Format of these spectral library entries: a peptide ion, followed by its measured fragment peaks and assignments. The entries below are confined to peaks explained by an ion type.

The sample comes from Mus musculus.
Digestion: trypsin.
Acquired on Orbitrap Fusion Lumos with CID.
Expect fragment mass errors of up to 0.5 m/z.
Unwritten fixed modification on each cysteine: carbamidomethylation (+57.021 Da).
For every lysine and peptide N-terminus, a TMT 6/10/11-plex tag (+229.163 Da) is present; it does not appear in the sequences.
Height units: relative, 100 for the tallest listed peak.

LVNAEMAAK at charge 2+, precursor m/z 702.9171
315.25: 20 a1
343.22: 43 b1
376.24: 100 y1
442.32: 28 b2
447.32: 27 y2
518.35: 32 y3
556.36: 30 b3
627.35: 22 b4
649.42: 40 y4
694.09: 86 p-H2O++
728.44: 11 a5
756.44: 41 b5
757.57: 20 b5 M+1
760.42: 10 y5-H2O
778.43: 31 y5
849.49: 32 y6
869.46: 10 b6-H2O
887.47: 30 b6
958.54: 33 b7
963.48: 63 y7
1029.50: 79 b8
1030.51: 13 b8 M+1
1062.62: 54 y8
Estimated probability: 0.99